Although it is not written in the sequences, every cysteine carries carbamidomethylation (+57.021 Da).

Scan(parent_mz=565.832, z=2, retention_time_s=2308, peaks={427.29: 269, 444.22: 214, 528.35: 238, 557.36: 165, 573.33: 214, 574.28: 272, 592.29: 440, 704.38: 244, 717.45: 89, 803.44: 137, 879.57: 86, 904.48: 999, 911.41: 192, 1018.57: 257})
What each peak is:
* 444.22 = y4
* 704.38 = y6
* 803.44 = y7
* 904.48 = y8
* 427.29 = b4
Potential peptides:
1) LLTVLFPDGR 0.90
Monoisotopic mass: 1129.6495 Da
Explained intensity: 49%
Bond coverage: 4 of 9
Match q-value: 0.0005
Observed mass: 1129.649 Da
Residues whose order the peaks leave open: L5-F6, P7-R10

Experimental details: Organism(s): Nicotiana benthamiana. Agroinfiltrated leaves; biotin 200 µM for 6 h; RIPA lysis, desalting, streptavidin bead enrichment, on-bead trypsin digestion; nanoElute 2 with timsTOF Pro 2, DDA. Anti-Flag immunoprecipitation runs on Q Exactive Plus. Experimental condition: material: leaf; treatment: TurboID-EYFP-p14 (bait); extract: streptavidin enrichment of biotinylated proteins; dose: 200 µM biotin; time: 40 h post-infiltration plus 6 h biotin; method: timsTOF Pro 2, DDA. The protease used was trypsin.